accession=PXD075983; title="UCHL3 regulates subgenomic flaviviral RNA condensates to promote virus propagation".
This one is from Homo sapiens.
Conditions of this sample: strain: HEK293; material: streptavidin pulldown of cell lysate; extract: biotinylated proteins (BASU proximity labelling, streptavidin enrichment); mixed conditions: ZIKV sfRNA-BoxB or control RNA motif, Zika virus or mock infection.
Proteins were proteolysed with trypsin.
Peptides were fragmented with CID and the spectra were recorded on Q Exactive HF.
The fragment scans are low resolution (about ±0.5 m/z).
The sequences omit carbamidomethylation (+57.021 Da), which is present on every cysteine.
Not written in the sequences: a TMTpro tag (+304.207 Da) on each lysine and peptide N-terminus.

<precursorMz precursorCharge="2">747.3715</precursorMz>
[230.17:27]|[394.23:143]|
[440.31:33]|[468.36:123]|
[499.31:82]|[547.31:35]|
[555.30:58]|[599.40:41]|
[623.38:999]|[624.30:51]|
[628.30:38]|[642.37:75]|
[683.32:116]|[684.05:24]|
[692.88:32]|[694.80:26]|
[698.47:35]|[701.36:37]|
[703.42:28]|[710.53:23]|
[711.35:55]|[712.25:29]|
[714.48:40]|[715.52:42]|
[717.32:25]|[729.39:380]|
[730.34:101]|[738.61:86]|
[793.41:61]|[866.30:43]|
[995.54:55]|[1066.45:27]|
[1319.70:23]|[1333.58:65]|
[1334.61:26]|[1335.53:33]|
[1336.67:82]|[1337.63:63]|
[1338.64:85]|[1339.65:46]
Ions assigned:
499.31: y5
628.30: y6
866.30: b5
995.54: b6
1066.45: b7
1319.70: b10
738.61: precursor-18^2
Possible identities:
1. GSCQEEAGPVR - 90%
Modifications: only the fixed ones
Error: +1.3 ppm
Share of listed intensity explained: 10%
Bond coverage: 4 of 10
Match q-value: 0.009
From protein: Calpain-15 (CAPN15, O75808)
Position in protein: 99-109
Protein's organism: Homo sapiens